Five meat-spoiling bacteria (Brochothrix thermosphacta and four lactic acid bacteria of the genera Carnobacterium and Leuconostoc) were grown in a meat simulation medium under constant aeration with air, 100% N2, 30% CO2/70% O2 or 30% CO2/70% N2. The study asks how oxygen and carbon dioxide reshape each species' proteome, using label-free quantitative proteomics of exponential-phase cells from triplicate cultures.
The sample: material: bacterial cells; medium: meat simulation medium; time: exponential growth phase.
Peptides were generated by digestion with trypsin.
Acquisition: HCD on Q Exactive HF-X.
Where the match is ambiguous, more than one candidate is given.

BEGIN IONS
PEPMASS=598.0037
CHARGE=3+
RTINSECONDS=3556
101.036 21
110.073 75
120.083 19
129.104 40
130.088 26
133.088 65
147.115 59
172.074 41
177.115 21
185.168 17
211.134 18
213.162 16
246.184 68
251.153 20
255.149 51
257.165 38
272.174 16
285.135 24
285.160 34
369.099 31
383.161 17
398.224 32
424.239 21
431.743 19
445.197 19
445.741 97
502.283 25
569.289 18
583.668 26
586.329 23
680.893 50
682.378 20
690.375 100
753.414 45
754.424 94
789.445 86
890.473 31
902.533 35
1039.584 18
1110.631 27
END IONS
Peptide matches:
#1 (carb)-GAIFHIAHLVSVEEVK: 0.85
Modifications: carbamylation on the N-terminus
Molecular formula: C82H130N22O23
Error: +11.9 ppm
Explained intensity: 79%
Protein: Large ribosomal subunit protein uL30 (rpmD, A0AB35G0S4)
Observed mass: 1790.989 Da
Residues whose order the peaks leave open: S11-E14
Fragment ions: b1 at 101.036 | immonium H at 110.073 | immonium F at 120.083 | y1-H2O at 129.104 | y1-NH3 at 130.088 | y1 at 147.115 | b2 at 172.074 | internal LV-CO at 185.168 | internal LV at 213.162 | y2 at 246.184 | internal HI at 251.153 | a3 at 257.165 | b3 at 285.160 | internal IFH at 398.224 | internal SVEE at 445.197 | b8++ at 445.741 | b9++ at 502.283 | b5 at 569.289 | b11-H2O++ at 586.329 | y12++ at 680.893 | b6 at 682.378 | y6 at 690.375 | b7 at 753.414 | y13++ at 754.424 | y7 at 789.445 | b8 at 890.473 | y8 at 902.533 | y9 at 1039.584 | y10 at 1110.631